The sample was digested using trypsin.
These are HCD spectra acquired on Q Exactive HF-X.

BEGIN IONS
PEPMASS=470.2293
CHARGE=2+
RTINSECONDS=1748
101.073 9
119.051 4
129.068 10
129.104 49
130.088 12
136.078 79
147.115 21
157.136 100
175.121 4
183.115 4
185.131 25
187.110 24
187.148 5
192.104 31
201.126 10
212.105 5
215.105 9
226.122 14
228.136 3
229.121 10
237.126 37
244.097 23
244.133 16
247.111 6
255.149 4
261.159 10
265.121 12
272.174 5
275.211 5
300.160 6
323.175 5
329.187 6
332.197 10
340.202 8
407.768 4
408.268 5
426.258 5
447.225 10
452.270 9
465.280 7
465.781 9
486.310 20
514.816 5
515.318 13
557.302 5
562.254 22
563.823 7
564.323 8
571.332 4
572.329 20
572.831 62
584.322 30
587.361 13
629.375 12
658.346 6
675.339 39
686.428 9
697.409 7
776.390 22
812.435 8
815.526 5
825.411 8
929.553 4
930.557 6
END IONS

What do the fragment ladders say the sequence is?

The neutral mass is 938.444 Da for the 2+ precursor at m/z 470.2293.

y ladder from the C-terminus, baseline water + proton = 19.018:
y1 147.115: +128.097 = K
y2 261.159: +114.044 = N
y3 332.197: +71.038 = A
y4 447.225: +115.028 = D
y5 562.254: +115.029 = D
y6 675.339: +113.085 = L/I
y7 776.390: +101.051 = T
Spacing between the final y ion and MH+: 163.06 = Y

Peptide matched to the spectrum: YTIDDANK, computed mass 938.435 Da. These steps cannot tell L from I.

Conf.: 99%
Peak labels: 147.115 y1 +K, 261.159 y2 +N, 332.197 y3 +A, 447.225 y4 +D, 562.254 y5 +D, 675.339 y6 +I, 776.390 y7 +T, 265.121 b2 +YT, 129.104 y1-H2O, 130.088 y1-NH3, 244.133 y2-NH3, 247.111 b2-H2O, 237.126 a2, 136.078 immonium Y
Probably mixed in: GADLNPTPR/2 at m/z 470.75, with 129.068 b2, 175.121 y1, 244.097 b3, 272.174 y2, 584.322 y5, 697.409 y6, 812.435 y7